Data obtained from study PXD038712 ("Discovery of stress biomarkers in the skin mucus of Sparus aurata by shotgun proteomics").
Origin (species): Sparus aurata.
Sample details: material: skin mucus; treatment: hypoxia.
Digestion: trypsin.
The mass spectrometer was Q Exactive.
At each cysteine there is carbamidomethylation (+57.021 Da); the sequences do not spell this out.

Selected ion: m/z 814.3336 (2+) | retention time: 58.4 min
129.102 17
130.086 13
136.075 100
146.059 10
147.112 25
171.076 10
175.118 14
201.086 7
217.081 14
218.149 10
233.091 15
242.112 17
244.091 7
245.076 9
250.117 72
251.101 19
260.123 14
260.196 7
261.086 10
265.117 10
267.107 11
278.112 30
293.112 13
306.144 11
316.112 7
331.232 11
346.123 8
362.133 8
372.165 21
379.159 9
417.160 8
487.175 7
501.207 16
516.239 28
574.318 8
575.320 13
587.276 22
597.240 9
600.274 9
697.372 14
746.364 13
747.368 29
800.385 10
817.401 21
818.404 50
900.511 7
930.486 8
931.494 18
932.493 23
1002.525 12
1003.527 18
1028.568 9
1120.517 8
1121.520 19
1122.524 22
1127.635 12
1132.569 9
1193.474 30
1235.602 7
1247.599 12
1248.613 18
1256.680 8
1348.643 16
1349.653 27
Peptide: DYTSDDMNVAPEDR
ID confidence: 90%
PTMs: none
Molecular formula: C65H98N18O29S
Calculated monoisotopic mass: 1626.6468 Da
Matched intensity: 20%
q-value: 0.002
Stretches of unproven order: D1-M7, N8-V9, P11-D13
Assigned peaks: 136.075: imm Y; 175.118: y1; 251.101: a2; 261.086: b2-H2O; 362.133: b3-H2O; 516.239: y4; 587.276: y5; 800.385: y7